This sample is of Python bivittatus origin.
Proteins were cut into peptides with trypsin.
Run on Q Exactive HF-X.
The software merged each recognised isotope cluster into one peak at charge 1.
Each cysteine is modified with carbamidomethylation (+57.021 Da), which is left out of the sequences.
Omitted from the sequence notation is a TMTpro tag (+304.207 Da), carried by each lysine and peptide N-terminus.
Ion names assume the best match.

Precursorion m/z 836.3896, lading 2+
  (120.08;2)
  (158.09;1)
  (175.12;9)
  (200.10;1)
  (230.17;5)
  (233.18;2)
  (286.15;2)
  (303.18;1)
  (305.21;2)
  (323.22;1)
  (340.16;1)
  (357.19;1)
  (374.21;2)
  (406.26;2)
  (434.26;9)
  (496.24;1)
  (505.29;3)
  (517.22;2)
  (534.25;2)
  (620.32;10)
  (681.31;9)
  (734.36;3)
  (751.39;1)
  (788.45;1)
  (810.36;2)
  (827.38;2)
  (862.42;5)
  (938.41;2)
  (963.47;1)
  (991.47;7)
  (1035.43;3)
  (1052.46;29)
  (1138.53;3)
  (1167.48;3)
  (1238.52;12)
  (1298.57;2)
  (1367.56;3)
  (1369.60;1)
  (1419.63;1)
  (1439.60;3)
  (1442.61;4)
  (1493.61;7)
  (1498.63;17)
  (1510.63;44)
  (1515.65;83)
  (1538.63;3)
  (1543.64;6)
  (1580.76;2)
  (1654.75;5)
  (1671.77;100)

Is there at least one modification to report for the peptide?
The answer is no.

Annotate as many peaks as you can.
175.12 -> y1 +R; 303.18 -> y2 +Q; 374.21 -> y3 +A; 534.25 -> y4 +C; 681.31 -> y5 +F; 810.36 -> y6 +E; 938.41 -> y7 +Q; 1052.46 -> y8 +N; 1167.48 -> y9 +D; 1238.52 -> y10 +A; 434.26 -> b1 +E; 505.29 -> b2 +A; 620.32 -> b3 +D; 734.36 -> b4 +N; 862.42 -> b5 +Q; 991.47 -> b6 +E; 1138.53 -> b7 +F; 1298.57 -> b8 +C; 1369.60 -> b9 +A; 158.09 -> y1-NH3; 286.15 -> y2-NH3; 357.19 -> y3-NH3; 517.22 -> y4-NH3; 1035.43 -> y8-NH3; 406.26 -> a1; 963.47 -> a6; 827.38 -> precursor-H2O++; 1671.77 -> precursor; 120.08 -> imm F; 305.21 -> whole tag

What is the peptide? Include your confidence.
EADNQEFCAQR
Match probability: 99%

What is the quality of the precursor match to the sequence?
Calc. m/z 836.3894, error +0.2 ppm.

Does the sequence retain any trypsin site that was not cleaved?
Missed sites: 0.

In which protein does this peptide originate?
182 kDa tankyrase-1-binding protein isoform X1 (TNKS1BP1, A0A9F3QSL6), residues 1172 to 1182.